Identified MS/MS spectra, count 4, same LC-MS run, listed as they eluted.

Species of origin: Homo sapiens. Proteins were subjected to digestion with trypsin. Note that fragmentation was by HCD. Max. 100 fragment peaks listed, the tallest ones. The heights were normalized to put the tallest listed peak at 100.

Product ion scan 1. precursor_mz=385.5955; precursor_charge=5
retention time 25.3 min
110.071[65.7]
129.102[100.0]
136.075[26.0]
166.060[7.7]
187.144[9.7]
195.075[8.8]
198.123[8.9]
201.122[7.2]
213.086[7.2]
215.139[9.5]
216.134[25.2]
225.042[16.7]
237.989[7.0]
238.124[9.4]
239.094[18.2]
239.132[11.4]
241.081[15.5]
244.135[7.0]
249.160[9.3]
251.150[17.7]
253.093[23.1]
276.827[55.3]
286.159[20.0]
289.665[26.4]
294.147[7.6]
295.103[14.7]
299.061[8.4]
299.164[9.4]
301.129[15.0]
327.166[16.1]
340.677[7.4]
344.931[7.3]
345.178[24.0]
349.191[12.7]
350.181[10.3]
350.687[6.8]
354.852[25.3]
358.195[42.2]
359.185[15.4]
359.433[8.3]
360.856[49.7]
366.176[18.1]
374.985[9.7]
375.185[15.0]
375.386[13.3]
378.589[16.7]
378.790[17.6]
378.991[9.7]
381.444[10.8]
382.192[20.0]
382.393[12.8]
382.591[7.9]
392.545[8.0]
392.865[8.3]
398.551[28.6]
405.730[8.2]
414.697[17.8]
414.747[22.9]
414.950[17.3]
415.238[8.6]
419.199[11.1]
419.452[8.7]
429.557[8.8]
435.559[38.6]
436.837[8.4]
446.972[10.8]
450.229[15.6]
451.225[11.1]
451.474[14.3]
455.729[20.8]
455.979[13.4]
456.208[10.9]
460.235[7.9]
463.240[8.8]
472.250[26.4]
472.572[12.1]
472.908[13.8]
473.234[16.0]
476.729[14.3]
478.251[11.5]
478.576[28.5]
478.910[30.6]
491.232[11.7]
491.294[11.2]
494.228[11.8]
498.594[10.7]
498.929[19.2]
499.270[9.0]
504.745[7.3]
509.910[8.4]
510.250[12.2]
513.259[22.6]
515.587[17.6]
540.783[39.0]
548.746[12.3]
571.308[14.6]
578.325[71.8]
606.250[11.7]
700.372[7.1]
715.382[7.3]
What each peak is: imm H (110.071), y1-H2O (129.102), b2-H2O (198.123), b2 (216.134), y6+++ (239.132), y7+++ (276.827), y5++ (289.665), b3-H2O (327.166), b3 (345.178), y6-H2O++ (349.191), y6++ (358.195), y9+++ (360.856), internal LHD (366.176), prec-NH3^5 (382.192), prec-NH3^5 13C (382.393), prec-NH3^5 13C2 (382.591), y10+++ (398.551), y7-H2O++ (405.730), b4-H2O (456.208), y8-H2O++ (463.240), y8++ (472.250), b8++ (491.232), y4 (491.294), y9++ (540.783), b9++ (548.746), y5 (578.325), y6 (715.382)
ID: SKEEQELHDIHSTRSK
Assignment confidence: 99%
Modifications: none
Monoisotopic mass: 1922.9446 Da
Protein match: Neuronal membrane glycoprotein M6-a (GPM6A, P51674)

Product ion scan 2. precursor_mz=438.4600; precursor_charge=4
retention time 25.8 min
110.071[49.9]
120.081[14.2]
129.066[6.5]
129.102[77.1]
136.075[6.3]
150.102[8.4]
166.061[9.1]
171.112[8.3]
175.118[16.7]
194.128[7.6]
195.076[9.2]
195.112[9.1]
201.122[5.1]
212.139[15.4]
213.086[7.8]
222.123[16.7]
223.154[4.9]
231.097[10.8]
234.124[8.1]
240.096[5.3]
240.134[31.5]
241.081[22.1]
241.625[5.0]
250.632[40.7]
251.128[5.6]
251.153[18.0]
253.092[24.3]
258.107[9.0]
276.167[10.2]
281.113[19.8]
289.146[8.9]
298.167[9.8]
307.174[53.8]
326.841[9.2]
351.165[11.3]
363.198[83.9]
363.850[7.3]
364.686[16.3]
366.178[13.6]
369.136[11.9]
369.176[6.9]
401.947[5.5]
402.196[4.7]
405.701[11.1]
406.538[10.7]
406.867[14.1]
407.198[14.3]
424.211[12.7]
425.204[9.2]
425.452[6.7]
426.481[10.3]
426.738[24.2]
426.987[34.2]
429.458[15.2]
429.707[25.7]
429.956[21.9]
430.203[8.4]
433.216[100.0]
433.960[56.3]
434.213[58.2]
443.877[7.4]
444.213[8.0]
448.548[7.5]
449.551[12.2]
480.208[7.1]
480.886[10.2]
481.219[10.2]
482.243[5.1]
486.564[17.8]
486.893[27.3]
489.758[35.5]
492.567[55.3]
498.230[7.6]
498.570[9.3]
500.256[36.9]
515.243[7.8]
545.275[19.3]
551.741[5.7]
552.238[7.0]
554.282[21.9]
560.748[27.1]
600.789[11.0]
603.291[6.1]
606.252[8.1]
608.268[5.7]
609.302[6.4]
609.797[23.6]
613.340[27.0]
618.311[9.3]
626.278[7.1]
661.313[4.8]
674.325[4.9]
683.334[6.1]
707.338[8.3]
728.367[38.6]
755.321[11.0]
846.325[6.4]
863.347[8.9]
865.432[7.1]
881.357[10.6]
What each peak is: imm H (110.071), y1 (175.118), internal EQ-H2O (240.096), b2-H2O (240.134), y4-H2O++ (241.625), y4++ (250.632), internal HD (253.092), internal EQ (258.107), y2 (276.167), y7+++ (289.146), y5-H2O++ (298.167), y5++ (307.174), y8+++ (326.841), y3 (363.198), y6++ (364.686), internal LHD (366.178), b3-H2O (369.176), y7-H2O++ (424.211), y7++ (433.216), prec-H2O++++ (433.960), prec-H2O++++ 13C (434.213), y4-H2O (482.243), y8++ (489.758), b12+++ (492.567), y12+++ (498.570), y4 (500.256), internal KEEQ (515.243), y9-H2O++ (545.275), y9++ (554.282), b9-H2O++ (560.748), y10-H2O++ (609.302), y10-NH3++ (609.797), y5 (613.340), y10++ (618.311), b5-H2O (626.278), y6 (728.367), b6-H2O (755.321), y7 (865.432)
ID: [Acetyl]-SKEEQELHDIHSTR
Assignment confidence: 90%
Modifications: acetylation on the N-terminus
Monoisotopic mass: 1749.8282 Da
Protein match: Neuronal membrane glycoprotein M6-a (GPM6A, P51674)

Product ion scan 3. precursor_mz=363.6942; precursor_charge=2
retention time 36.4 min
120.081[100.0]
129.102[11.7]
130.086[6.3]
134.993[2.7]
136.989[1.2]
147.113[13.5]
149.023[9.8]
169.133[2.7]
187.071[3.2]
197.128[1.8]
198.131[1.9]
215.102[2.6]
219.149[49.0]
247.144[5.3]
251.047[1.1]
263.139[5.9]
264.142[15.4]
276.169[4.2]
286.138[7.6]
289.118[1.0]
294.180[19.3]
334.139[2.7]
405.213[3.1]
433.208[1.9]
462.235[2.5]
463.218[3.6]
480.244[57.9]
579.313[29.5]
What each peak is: imm F (120.081), y1-H2O (129.102), y1-NH3 (130.086), y1 (147.113), internal DA (187.071), internal VD (215.102), a2 (219.149), b2 (247.144), y2-H2O (276.169), internal VDA (286.138), y2 (294.180), internal DAF (334.139), a4 (405.213), b4 (433.208), y4-H2O (462.235), y4-NH3 (463.218), y4 (480.244), y5 (579.313)
ID: FVDAFK
Assignment confidence: 95%
Modifications: none
Monoisotopic mass: 725.3748 Da
Protein match: Glycoprotein-N-acetylgalactosamine 3-beta-galactosyltransferase 1 (C1GALT1, Q9NS00)

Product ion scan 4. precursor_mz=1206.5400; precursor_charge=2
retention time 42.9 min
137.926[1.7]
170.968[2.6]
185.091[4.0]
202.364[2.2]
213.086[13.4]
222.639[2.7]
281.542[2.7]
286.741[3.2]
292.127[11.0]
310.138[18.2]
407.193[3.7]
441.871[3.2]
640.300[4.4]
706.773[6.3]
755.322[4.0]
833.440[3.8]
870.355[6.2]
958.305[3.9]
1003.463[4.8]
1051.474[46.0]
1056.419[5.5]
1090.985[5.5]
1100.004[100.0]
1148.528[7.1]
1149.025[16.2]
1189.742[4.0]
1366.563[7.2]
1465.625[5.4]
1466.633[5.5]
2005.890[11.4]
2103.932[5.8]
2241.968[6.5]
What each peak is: a2 (185.091), b2 (213.086), b3-H2O (292.127), b3 (310.138), b4 (407.193), y5 (640.300), y6 (755.322), y7 (870.355), y19++ (1051.474), y9 (1056.419), y20-H2O++ (1090.985), y20++ (1100.004), y21++ (1148.528), y21++ 13C (1149.025), y11 (1366.563), y12 (1465.625), y12 13C (1466.633)
ID: DPPPPGTQGVVYFADDDNTYSR isolated at M+1
Assignment confidence: 90%
Modifications: none
Monoisotopic mass: 2410.0713 Da
Protein match: Galactosylgalactosylxylosylprotein 3-beta-glucuronosyltransferase 3 (B3GAT3, O94766)